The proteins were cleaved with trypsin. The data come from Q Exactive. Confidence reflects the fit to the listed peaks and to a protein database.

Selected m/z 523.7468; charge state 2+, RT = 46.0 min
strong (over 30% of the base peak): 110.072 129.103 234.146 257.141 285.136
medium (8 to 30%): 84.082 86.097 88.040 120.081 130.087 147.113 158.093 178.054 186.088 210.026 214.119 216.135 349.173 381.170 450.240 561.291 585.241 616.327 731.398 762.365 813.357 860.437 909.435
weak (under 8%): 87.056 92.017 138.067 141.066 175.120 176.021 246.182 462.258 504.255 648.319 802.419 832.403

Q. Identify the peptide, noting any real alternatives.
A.
#1 HFNGELDSK, firm

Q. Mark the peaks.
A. immonium K-NH3 at 84.082, immonium L/I at 86.097, immonium N at 87.056, immonium D at 88.040, immonium H at 110.072, immonium F at 120.081, y1-H2O at 129.103, y1-NH3 at 130.087, y1 at 147.113, y2-H2O at 216.135, y2 at 234.146, a2 at 257.141, b2 at 285.136, y3 at 349.173, b3-H2O at 381.170, y4 at 462.258, b5 at 585.241, y6 at 648.319, y7 at 762.365, b7 at 813.357, y8 at 909.435

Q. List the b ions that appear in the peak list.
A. b2, b5 and b7.

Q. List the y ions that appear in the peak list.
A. y1, y2, y3, y4, y6, y7 and y8.

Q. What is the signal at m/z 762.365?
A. That's y7 at m/z 762.365, in other words the last 7 residues (NGELDSK), charge 1+.

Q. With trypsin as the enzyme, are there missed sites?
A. Zero missed sites.